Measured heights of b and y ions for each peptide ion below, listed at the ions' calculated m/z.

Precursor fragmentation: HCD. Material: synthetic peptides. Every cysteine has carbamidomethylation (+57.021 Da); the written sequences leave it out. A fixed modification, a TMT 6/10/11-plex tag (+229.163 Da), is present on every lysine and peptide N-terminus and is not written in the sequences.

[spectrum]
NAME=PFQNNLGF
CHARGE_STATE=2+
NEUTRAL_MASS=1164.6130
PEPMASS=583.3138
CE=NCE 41
m/z,intensidade,atribuição
166.086,47,y1
223.108,21,y2
327.223,7,b1
336.192,2,y3
474.291,100,b2
602.350,78,b3
716.393,73,b4
830.436,93,b5
943.520,2,b6
1000.541,3,b7

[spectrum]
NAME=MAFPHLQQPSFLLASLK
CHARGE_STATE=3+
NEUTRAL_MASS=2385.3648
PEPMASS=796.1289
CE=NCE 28
m/z,intensidade,atribuição
376.276,18,y1
407.218,25,b5++
432.248,4,b2
463.760,18,b6++
489.360,8,y2
527.789,43,b7++
576.392,32,y3
579.316,12,b3
591.818,100,b8++
602.879,10,y9++
640.345,3,b9++
647.429,46,y4
666.908,4,y10++
683.861,6,b10++
757.395,19,b11++
760.513,35,y5
813.428,15,b5
813.937,43,b12++
870.479,26,b13++
873.597,17,y6
905.997,13,b14++
926.512,11,b6
949.513,4,b15++
1020.665,8,y7
1054.571,8,b7
1107.698,4,y8
1182.629,11,b8
1204.750,55,y9
1332.809,9,y10

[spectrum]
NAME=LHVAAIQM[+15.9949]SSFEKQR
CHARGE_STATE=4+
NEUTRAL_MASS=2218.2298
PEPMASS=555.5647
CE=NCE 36
m/z,intensidade,atribuição
175.119,9,y1
240.660,28,b2++
290.194,40,b3++
303.178,2,y2
325.713,61,b4++
330.721,5,y3++
343.254,20,b1
361.232,43,b5++
395.243,3,y4++
417.774,2,b6++
468.777,5,y5++
480.313,100,b2
481.803,3,b7++
512.293,10,y6++
555.321,56,b8++
555.809,39,y7++
579.382,12,b3
598.837,1,b9++
629.327,17,y8++
650.419,16,b4
682.380,1,b14+++
693.356,20,y9++
721.456,26,b5
749.898,9,y10++
785.416,12,y11++
820.935,8,y12++
834.540,5,b6
936.546,2,y5
1023.578,1,y6
1110.610,4,y7

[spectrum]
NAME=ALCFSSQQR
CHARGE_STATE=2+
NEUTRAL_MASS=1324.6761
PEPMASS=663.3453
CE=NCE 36
m/z,intensidade,atribuição
175.119,93,y1
301.207,100,b1
414.291,56,b2
574.322,67,b3
605.300,28,y5
721.390,68,b4
752.369,32,y6
808.422,72,b5
895.455,51,b6
912.399,55,y7
1023.513,45,b7
1025.483,90,y8

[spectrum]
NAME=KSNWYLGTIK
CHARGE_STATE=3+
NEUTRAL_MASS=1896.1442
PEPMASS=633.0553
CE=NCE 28
m/z,intensidade,atribuição
294.218,3,b1++
337.734,3,b2++
376.276,27,y1
380.760,3,y5++
394.755,19,b3++
487.795,42,b4++
489.360,14,y2
555.331,23,y7++
569.326,100,b5++
587.428,1,b1
590.407,10,y3
625.869,74,b6++
647.429,49,y4
654.379,21,b7++
704.903,14,b8++
760.513,19,y5
761.445,5,b9++
788.503,1,b3
923.576,6,y6
1109.656,1,y7
1137.646,1,b5

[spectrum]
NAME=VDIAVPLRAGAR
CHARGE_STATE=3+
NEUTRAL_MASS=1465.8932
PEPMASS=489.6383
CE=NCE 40
m/z,intensidade,atribuição
175.119,38,y1
246.156,2,y2
265.662,3,y5++
303.178,6,y3
329.239,11,b1
370.730,20,y7++
374.215,22,y4
420.264,7,y8++
444.266,90,b2
455.783,9,y9++
512.325,61,y10++
547.350,4,b8++
557.350,79,b3
569.838,16,y11++
611.379,4,b10++
628.387,100,b4
643.400,1,y6
646.898,5,b11++
727.455,22,b5
740.453,19,y7
839.521,3,y8
910.558,6,y9
937.592,1,b7
1138.669,3,y11